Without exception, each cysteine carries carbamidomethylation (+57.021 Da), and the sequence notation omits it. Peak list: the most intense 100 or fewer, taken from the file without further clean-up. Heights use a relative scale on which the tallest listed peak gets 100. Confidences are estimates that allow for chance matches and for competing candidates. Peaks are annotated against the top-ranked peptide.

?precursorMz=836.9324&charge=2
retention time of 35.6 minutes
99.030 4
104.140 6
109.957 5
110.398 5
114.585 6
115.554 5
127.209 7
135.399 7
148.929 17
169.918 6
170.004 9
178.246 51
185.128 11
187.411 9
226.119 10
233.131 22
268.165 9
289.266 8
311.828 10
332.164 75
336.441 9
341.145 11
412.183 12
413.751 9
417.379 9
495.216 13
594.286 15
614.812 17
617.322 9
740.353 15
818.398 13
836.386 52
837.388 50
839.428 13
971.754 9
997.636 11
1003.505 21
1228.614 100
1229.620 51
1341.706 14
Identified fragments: 617.32 y5, 1003.51 y9, 1228.61 y11, 614.81 y11++, 1341.71 y12, 185.13 b2, 332.16 b3, 268.17 b3-CH4SO, 226.12 internal PQ, 341.15 internal PQD, 412.18 internal PQDA, 1229.62 y11 isotope
Peptide: ALM[Oxidation]IPQDATVQVQDK [fairly confident]
Molecular formula: C71H121N19O25S
Theoretical neutral mass: 1671.8502 Da
Error: +0.0 ppm
Explained intensity: 46%
Cleavages seen: 5 of 14
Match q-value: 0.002
Neutral mass: 1671.850 Da
Cleavage: one end was not made by the enzyme
Residues whose order the peaks leave open: A1-L2, P5-Q6, D7-V10, Q11-K15

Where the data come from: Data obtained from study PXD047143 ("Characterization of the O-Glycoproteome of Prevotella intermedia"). Sample origin: Prevotella intermedia ATCC 25611 = DSM 20706. Experimental condition: strain: ATCC 25611. Digestion of the proteins employed trypsin. Spectrometer: Orbitrap Fusion Lumos.